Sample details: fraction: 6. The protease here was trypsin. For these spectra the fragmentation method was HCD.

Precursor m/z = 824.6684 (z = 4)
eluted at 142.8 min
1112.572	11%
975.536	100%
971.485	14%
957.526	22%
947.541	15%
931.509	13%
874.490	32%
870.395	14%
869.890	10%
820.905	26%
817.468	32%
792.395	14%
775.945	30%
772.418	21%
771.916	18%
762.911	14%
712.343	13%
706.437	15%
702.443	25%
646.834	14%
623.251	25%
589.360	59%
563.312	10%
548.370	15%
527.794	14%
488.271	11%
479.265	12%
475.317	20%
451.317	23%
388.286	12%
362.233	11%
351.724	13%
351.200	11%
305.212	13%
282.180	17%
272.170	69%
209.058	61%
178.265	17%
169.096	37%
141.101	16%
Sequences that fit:
#1 (+304.21)-GLNLDGTPALSTLGGFSPAS(+79.97)K(+304.21)PSS(+79.97)PR | 65%
#2 (+304.21)-GLNLDGTPALSTLGGFS(+79.97)PASK(+304.21)PSS(+79.97)PR | 15%
#3 (+304.21)-GLNLDGTPALSTLGGFSPASK(+304.21)PS(+79.97)S(+79.97)PR | 10%
Localization is not certain.
Ions assigned, assuming the first:
| m/z | ion |
|---|---|
| 272.17 | y2 |
| 623.25 | y5 |
| 869.89 | y13^2 |
| 362.23 | b1 |
| 475.32 | b2 |
| 589.36 | b3 |
| 702.44 | b4 |
| 817.47 | b5 |
| 874.49 | b6 |
| 975.54 | b7 |
| 646.83 | y9-H3PO4^2 |
| 792.40 | y12-H3PO4^2 |
| 820.91 | y13-H3PO4^2 |
| 971.49 | y16-H3PO4^2 |
| 957.53 | b7-H2O |
| 947.54 | a7 |
| 141.10 | internal PA-CO |
| 169.10 | internal PA |
| 282.18 | internal PAL |
| 305.21 | whole tag |
| 870.40 | y13^2 iso1 |